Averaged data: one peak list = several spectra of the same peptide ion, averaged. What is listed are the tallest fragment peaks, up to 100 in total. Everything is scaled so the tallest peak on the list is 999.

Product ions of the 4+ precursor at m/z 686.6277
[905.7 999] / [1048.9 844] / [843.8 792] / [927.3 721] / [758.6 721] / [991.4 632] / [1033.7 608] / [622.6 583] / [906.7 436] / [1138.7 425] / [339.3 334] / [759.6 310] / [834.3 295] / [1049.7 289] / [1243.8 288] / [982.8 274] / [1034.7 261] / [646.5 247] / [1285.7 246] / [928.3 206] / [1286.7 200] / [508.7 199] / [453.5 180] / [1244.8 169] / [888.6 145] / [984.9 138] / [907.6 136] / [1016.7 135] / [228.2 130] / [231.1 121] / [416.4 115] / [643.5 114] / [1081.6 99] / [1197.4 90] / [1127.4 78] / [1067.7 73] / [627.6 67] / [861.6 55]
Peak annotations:
y3 416.4
y6 758.6
y7 905.7
y7^2 453.5
y8 1033.7
y10 1243.8
y10^2 622.6
y14^2 834.3
y16^2 927.3
y17^2 991.4
y18^2 1048.9
y22^3 843.8
y5-H2O 627.6
y7-NH3 888.6
y8-NH3 1016.7
b18-H2O^2 984.9
y6 M+1 759.6
y7 M+1 906.7
y8 M+1 1034.7
y10 M+1 1244.8
Best hit: NTFGDLDQSVRPVAPLQFLQTLRK
Probability: 90%
Modified residues: none; Bond coverage: 10 of 23; Residues whose order the peaks leave open: N1-T2, F3-L6, S9-V10, R11-A14, P15-L16, L19-T21, L22-K24

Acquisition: Sample species: Zea mays. Fragmentation used: HCD. Fragment tolerance: 0.5 m/z.